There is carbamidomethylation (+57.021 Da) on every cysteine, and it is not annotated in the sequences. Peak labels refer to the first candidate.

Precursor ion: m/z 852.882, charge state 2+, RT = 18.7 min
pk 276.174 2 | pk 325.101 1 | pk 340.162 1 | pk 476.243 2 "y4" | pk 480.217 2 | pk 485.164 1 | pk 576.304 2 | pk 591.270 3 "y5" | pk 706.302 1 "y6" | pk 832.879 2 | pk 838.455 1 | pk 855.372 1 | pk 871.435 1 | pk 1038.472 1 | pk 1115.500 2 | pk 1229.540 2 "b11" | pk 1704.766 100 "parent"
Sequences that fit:
1. GVIEAREDEDDAETR 0.60

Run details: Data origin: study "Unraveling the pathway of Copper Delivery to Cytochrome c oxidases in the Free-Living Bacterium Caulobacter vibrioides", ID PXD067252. The sample was sourced from Caulobacter vibrioides NA1000. Experimental condition: strain: NA1000; material: whole cells. Cleaved with trypsin. What were the spectra measured on? timsTOF Pro.